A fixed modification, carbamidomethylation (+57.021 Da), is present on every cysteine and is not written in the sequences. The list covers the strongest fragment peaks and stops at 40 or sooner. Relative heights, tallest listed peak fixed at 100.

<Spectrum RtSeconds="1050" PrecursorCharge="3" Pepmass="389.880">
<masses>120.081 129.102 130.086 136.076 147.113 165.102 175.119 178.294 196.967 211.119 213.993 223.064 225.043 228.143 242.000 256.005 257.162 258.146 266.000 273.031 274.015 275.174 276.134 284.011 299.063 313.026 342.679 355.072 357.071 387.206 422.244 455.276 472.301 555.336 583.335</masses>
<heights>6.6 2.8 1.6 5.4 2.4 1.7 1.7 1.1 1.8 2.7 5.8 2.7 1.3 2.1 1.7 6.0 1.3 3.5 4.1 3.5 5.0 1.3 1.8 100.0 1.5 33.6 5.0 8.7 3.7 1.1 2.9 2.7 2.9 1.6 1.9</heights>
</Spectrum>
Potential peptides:
1) ARLNQYFQK (confidence 90%)
PTMs: none; Elemental formula: C53H82N16O14; Calculated mass: 1166.6196 Da; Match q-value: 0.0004; From protein: ATP-dependent RNA helicase A (DHX9, Q08211); Residues: 183-191; Order not fixed by the main ion series: A1-N4
Peak labels:
mz,ion
120.081,F immonium
129.102,y1-H2O
130.086,y1-NH3
136.076,Y immonium
147.113,y1
211.119,b2-NH3
257.162,y2-H2O
258.146,y2-NH3
275.174,y2
422.244,y3
455.276,b4
555.336,a5
583.335,b5

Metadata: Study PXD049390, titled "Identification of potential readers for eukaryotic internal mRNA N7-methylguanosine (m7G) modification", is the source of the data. Organism(s): Homo sapiens. Sample conditions: strain: HepG2; material: cell lysate; extract: biotinylated RNA probe streptavidin pull-down; fraction: gel band 04. Proteolysis was carried out with trypsin. The spectra were recorded on Orbitrap Fusion Lumos.